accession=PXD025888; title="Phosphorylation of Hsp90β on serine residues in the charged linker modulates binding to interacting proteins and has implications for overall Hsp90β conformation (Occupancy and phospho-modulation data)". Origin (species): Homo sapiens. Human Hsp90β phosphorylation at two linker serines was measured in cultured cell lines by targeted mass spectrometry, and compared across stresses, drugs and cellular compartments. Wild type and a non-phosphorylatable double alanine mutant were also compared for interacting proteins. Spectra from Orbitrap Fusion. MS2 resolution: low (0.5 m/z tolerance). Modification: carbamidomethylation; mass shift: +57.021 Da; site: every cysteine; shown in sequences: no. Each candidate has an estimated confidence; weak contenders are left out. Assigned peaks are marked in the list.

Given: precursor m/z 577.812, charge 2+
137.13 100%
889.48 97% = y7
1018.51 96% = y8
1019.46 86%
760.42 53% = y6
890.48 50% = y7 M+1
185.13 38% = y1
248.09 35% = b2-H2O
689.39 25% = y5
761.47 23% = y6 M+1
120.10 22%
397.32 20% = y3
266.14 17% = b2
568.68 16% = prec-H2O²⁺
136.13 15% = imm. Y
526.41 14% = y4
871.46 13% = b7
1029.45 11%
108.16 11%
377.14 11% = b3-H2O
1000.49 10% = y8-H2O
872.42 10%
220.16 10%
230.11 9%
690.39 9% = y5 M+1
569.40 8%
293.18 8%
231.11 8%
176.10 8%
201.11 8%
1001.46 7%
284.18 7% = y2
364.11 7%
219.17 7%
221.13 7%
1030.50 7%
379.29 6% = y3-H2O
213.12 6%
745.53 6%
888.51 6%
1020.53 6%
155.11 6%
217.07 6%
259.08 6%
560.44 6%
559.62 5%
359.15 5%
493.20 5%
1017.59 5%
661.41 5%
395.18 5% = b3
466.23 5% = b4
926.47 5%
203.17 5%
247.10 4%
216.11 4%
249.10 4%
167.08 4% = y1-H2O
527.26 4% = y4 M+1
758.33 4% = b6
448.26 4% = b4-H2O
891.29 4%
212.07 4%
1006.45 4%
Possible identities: {"K[+8.0142]EEAYELVR[+10.0083]": "firm, 99%"}
Mods: a heavy SILAC label on K1 and a heavy SILAC label on R9
Calculated monoisotopic mass: 1153.6098 Da
Bond coverage: 8 of 8
From protein: N-alpha-acetyltransferase 15, NatA auxiliary subunit (NAA15, Q9BXJ9)
Neutral mass: 1153.609 Da